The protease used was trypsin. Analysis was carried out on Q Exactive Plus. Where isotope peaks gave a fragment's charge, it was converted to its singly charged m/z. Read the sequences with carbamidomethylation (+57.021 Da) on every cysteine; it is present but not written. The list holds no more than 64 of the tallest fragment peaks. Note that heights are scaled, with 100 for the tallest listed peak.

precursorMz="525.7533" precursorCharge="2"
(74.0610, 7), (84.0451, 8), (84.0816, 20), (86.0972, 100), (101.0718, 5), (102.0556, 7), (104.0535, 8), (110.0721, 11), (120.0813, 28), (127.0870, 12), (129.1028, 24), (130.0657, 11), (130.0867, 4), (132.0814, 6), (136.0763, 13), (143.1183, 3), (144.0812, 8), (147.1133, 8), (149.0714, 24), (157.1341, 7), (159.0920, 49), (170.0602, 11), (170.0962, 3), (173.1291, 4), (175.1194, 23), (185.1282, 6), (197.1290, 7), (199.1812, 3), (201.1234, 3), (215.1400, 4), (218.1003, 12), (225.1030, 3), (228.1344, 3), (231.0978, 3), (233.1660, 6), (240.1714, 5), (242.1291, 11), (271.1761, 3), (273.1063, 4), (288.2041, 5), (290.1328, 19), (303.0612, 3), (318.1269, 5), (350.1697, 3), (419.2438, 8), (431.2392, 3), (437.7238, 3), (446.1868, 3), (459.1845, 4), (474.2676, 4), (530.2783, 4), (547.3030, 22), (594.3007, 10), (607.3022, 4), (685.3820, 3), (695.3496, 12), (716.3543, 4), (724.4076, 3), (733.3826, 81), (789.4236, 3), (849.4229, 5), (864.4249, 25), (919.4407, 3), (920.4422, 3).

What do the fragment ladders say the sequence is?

At charge 2+, a precursor m/z of 525.7533 gives a neutral mass of 1049.492 Da.

Reading the y ions from the C-terminus, with water plus a proton (19.018) as the start:
y1 175.1194: +156.1016 = R
y2 288.2041: +113.0847 = L/I
y3 419.2438: +131.0397 = M
y4 547.3030: +128.0592 = Q
y5 733.3826: +186.0796 = W
y6 864.4249: +131.0423 = M
Whole peptide (MH+) minus the last y ion: 186.07 = W

The peptide in the match is WMWQMLR, at 1049.494 Da by calculation. The masses do not tell L from I, so that choice is not read from the ladders.

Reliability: confident, 99%
Fragment matches:
- 84.0451: imm Q-NH3
- 86.0972: imm L/I
- 101.0718: imm Q
- 104.0535: imm M
- 159.0920: imm W
- 175.1194: y(1)
- 271.1761: y(2)-NH3
- 288.2041: y(2)
- 290.1328: a(2)
- 318.1269: b(2)
- 419.2438: y(3)
- 446.1868: internal MWQ
- 530.2783: y(4)-NH3
- 547.3030: y(4)
- 716.3543: y(5)-NH3
- 733.3826: y(5)
- 864.4249: y(6)